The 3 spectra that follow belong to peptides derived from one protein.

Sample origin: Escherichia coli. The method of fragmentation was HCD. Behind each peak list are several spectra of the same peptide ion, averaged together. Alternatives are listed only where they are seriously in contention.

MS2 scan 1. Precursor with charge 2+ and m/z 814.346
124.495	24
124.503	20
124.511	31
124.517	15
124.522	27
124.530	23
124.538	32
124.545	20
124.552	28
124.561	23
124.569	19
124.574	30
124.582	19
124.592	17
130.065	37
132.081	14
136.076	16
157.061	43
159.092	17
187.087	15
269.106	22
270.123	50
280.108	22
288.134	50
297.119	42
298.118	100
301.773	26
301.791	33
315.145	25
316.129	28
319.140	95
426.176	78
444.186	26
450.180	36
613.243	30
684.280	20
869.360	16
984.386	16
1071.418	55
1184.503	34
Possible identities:
#1 EWQLSDNAAYMHY | firm
Annotation: 319.14 is y2, 450.18 is y3, 613.24 is y4, 684.28 is y5, 869.36 is y7, 984.39 is y8, 1071.42 is y9, 1184.50 is y10, 316.13 is b2, 444.19 is b3, 298.12 is b2-18, 426.18 is b3-18, 288.13 is a2, 269.11 is internal-MH, 315.15 is internal-WQ, 136.08 is immonium Y, 159.09 is immonium W

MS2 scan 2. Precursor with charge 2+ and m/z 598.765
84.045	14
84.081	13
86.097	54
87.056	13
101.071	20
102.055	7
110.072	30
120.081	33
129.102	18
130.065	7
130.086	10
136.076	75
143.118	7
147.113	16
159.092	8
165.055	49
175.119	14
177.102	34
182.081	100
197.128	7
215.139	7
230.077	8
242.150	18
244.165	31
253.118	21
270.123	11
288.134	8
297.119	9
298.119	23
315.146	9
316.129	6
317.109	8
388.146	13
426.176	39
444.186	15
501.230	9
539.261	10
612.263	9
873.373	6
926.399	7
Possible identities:
#1 EWQLSDNAAY | firm
Annotation: 182.08 is y1, 253.12 is y2, 316.13 is b2, 444.19 is b3, 873.37 is b7, 298.12 is b2-18, 426.18 is b3-18, 539.26 is b4-18, 926.40 is b8-18, 102.06 is a1, 288.13 is a2, 230.08 is internal-DN, 242.15 is internal-QL, 315.15 is internal-WQ, 317.11 is internal-SDN, 388.15 is internal-SDNA, 84.05 is immonium E-18, 86.10 is immonium L/I, 87.06 is immonium N, 101.07 is immonium Q, 136.08 is immonium Y, 159.09 is immonium W

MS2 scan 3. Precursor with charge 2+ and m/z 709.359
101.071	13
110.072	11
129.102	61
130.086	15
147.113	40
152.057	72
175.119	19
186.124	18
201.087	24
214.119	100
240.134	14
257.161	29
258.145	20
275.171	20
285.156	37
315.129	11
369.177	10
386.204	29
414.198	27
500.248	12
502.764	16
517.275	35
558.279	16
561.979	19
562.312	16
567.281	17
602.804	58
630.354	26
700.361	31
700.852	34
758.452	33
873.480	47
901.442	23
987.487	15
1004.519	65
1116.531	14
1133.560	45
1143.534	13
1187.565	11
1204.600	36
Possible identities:
#1 GGVAEMDKINQQK | firm
Annotation: 147.11 is y1, 275.17 is y2, 517.28 is y4, 630.35 is y5, 758.45 is y6, 873.48 is y7, 1004.52 is y8, 502.76 is y8(2+), 1133.56 is y9, 567.28 is y9(2+), 1204.60 is y10, 602.80 is y10(2+), 214.12 is b3, 285.16 is b4, 414.20 is b5, 901.44 is b9, 129.10 is y1-18, 130.09 is y1-17, 257.16 is y2-18, 258.15 is y2-17, 386.20 is y3-17, 500.25 is y4-17, 987.49 is y8-17, 1116.53 is y9-17, 558.28 is y9-18(2+), 1187.57 is y10-17, 186.12 is a3, 700.36 is parent-18(2+), 700.85 is parent-17(2+), 201.09 is internal-AE, 101.07 is immonium Q

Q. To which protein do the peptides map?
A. Phosphoserine aminotransferase (serC, P23721).

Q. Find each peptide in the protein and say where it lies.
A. EWQLSDNAAY (136-145), EWQLSDNAAYMHY (136-148), GGVAEMDKINQQK (260-272).

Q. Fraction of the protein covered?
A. Residues covered: 26; residues in the protein: 362; coverage: 7%.